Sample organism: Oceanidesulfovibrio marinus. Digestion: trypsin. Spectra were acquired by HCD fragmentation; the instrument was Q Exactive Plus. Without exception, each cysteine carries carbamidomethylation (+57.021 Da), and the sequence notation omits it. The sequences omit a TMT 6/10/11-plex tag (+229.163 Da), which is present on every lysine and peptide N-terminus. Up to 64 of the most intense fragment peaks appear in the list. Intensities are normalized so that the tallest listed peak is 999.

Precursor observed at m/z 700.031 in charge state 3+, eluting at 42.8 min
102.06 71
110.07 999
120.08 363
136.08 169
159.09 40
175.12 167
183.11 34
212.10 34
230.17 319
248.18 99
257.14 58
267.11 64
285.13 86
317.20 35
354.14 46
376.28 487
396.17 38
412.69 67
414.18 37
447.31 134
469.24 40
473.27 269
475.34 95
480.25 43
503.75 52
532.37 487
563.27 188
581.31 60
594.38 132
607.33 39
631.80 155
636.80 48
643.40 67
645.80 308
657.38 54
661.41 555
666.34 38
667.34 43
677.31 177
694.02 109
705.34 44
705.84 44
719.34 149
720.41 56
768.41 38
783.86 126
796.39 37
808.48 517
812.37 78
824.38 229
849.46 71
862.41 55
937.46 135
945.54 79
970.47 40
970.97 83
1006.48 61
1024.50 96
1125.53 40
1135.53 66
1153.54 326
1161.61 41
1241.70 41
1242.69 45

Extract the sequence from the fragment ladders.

Precursor m/z 700.031, charge 3+, neutral mass 2097.071 Da.

y fragments, read from the C-terminus, starting with one water and one proton (19.018):
y1 376.28: +357.26 = K(+229.16)
y2 475.34: +99.06 = V
y3 532.37: +57.03 = G
y4 661.41: +129.04 = E
y5 808.48: +147.07 = F
y6 945.54: +137.06 = H
y8 1161.61: +216.07 = maybe D + T, or E + S; order not shown
What is left from the last y ion to MH+: 936.47 = a stretch that the mass alone does not identify

b ladder (N-terminus first), start = proton (1.007):
b1 317.20: +316.19 = S with the terminal +229.16
b3 563.27: +246.07 = maybe D + M; order not shown
b4 677.31: +114.04 = N
b5 824.38: +147.07 = F
b6 937.46: +113.08 = L/I
b7 1024.50: +87.04 = S
b8 1153.54: +129.04 = E

Putting the steps together: S<gap 246.07>NFLSEHFEGVK. This is not a full sequence. L stands for leucine or isoleucine, which have the same mass.

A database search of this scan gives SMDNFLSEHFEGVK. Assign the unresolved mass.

Gap 246.07 -> MD (246.067)
Whole peptide: calculated 2097.061 Da, measured 2097.071.

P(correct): 0.99
Annotated peaks: imm. E = 102.06; imm. H = 110.07; imm. F = 120.08; cleaved tag = 230.17; internal-HF-CO = 257.14; internal-EH = 267.11; internal-HF = 285.13; b1 = 317.20; internal-SEH = 354.14; y1 = 376.28; internal-EHF-H2O = 396.17; internal-EHF = 414.18; y6++ = 473.27; y2 = 475.34; y3 = 532.37; b3 = 563.27; y8++ = 581.31; b9-H2O++ = 636.80; y4-H2O = 643.40; b9++ = 645.80; y4 = 661.41; b4 = 677.31; precursor-H2O+++ = 694.02; b10++ = 719.34; y11++ = 768.41; b11++ = 783.86; a5 = 796.39; y5 = 808.48; b12++ = 812.37; b5 = 824.38; b6 = 937.46; y6 = 945.54; b7-H2O = 1006.48; b7 = 1024.50; b8-H2O = 1135.53; b8 = 1153.54; y8 = 1161.61